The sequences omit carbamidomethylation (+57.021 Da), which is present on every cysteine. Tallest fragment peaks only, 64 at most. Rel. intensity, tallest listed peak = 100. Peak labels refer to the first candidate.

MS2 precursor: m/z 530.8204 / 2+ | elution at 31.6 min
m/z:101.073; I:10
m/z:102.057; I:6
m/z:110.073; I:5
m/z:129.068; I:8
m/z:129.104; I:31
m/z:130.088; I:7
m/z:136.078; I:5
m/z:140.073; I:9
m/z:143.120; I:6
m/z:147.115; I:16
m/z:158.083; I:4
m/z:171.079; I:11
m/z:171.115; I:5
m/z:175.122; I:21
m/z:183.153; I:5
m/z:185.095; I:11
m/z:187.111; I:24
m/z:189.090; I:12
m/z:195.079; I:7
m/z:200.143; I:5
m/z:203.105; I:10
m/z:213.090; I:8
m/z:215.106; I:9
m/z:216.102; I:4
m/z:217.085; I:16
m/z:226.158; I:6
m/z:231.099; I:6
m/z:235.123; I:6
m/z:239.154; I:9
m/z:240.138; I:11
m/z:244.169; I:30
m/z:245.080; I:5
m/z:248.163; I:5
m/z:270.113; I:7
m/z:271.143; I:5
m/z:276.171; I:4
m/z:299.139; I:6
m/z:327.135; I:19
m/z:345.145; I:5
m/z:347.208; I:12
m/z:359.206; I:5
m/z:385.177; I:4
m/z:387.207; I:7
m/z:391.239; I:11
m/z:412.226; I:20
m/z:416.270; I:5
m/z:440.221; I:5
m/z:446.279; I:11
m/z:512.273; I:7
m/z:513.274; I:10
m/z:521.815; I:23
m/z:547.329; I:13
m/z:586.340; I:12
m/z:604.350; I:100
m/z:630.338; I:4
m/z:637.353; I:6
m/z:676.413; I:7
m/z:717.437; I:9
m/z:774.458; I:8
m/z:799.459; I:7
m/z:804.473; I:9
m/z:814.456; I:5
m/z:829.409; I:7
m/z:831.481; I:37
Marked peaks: y1 +K 147.12 | y2 +P 244.17 | y3 +F 391.24 | y6 +TAI 676.41 | y7 +Q 804.47 | y1-H2O 129.10 | y1-NH3 130.09 | y2-H2O 226.16 | b2-H2O 239.15 | b2-NH3 240.14 | b7-H2O 799.46 | a1 101.07 | parent-H2O++ 521.82
Putative IDs:
1. QKQTAIFPK 99%
Mods: none; Bonds covered: 5 of 8; Protein: Anaerobic ribonucleoside-triphosphate reductase (nrdD, A0A291BWD3); Location: 233-241; Precursor neutral mass: 1059.626 Da; Order not fixed by the main ion series: Q1-K2, T4-I6
Probably co-isolated: ETGGIGTVATR (2+), giving y1 175.12 | b2 231.10 | y2 276.17 | b4 345.15 | y3 347.21 | y4 446.28 | y5 547.33 | y6 604.35 | y7 717.44 | y8 774.46 | y9 831.48

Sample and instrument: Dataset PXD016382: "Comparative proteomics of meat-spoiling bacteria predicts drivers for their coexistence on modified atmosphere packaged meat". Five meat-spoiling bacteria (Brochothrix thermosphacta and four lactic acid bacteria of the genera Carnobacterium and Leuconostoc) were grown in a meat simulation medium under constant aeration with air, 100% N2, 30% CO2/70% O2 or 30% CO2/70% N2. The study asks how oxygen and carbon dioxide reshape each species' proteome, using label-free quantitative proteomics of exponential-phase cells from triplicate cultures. Sample details: material: bacterial cells; medium: meat simulation medium; time: exponential growth phase. Proteins were proteolysed with trypsin. Spectra from Q Exactive HF-X, fragmentation method HCD.